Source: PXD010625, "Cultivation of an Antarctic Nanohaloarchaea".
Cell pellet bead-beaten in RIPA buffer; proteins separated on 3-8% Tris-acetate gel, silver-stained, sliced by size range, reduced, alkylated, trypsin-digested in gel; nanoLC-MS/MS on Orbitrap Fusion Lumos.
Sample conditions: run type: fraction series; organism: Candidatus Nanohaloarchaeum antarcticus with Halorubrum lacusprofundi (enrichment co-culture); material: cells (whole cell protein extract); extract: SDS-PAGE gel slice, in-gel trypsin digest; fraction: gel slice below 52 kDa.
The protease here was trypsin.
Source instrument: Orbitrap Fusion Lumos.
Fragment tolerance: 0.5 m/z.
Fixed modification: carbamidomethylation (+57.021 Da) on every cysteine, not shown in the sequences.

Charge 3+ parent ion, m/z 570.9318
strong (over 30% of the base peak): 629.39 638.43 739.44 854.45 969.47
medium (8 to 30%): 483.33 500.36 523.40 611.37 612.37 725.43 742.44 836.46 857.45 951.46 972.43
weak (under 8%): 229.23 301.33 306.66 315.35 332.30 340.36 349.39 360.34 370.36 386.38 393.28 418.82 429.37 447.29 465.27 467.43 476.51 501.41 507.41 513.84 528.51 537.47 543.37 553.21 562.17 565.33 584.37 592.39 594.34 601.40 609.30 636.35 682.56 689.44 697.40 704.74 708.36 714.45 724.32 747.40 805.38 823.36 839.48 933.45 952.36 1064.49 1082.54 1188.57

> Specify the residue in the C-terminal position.
Lysine, symbol K.

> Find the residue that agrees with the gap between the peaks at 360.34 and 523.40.
gap=163.06; residue=tyrosine (Y); residue mass=163.06

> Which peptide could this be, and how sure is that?
KAGENELDDTDYNVK
Certainty: high
Could also be: n/a

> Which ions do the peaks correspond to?
| m/z | ion |
|---|---|
| 629.39 | b6 |
| 969.47 | y8 |
| 854.45 | y7 |
| 739.44 | y6 |
| 638.43 | y5 |
| 951.46 | y8-H2O |
| 523.40 | y4 |
| 742.44 | b7 |
| 500.36 | b5 |
| 612.37 | b6-NH3 |
| 857.45 | b8 |
| 972.43 | b9 |
| 483.33 | b5-NH3 |
| 836.46 | y7-H2O |
| 725.43 | b7-NH3 |
| 611.37 | b6-H2O |
| 1082.54 | y9 |
| 601.40 | a6 |
| 360.34 | y3 |
| 386.38 | b4 |
| 537.47 | b10 2+ |
| 429.37 | b8 2+ |
| 1188.57 | b11 |
| 952.36 | y8-H2O M+1 |
| 501.41 | b5 M+1 |
| 839.48 | b8-H2O |